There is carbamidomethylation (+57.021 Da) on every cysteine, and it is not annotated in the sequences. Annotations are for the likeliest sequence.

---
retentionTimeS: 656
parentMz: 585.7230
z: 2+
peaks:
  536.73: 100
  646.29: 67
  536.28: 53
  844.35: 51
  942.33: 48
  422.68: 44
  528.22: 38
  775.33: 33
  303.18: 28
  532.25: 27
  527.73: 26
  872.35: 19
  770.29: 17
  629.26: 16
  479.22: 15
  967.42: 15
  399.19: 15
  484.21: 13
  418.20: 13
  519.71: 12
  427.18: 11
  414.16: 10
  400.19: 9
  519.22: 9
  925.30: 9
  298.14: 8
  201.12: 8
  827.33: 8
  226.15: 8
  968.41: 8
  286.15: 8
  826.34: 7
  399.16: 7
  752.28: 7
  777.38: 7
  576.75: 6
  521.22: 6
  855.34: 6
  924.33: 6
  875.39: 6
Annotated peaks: 303.18 -> y2 +QR, 418.20 -> y3 +D, 532.25 -> y4 +N, 646.29 -> y5 +N, 775.33 -> y6 +E, 942.33 -> y7 +S[Phospho], 286.15 -> y2-NH3, 400.19 -> y3-H2O, 629.26 -> y5-NH3, 844.35 -> y7-H3PO4, 924.33 -> y7-H2O, 925.30 -> y7-NH3, 422.68 -> y7-H3PO4²⁺, 479.22 -> y8-H3PO4²⁺, 298.14 -> b3-H3PO4, 427.18 -> b4-H3PO4, 770.29 -> b7-H3PO4, 201.12 -> a2, 536.73 -> precursor-H3PO4²⁺
Ranking:
1) DLS[Phospho]ENNDQR | near certain
Modified residues: phosphorylation on S3; Formula: C41H68N15O23P; Calculated monoisotopic mass: 1169.4350 Da; Backbone bonds with an ion: 6 of 8; Measured neutral mass: 1169.431 Da

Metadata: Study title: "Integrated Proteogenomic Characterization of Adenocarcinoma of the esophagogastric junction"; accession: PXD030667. Taxon: Homo sapiens. Proteins were cut into peptides with trypsin. Run on autoflex.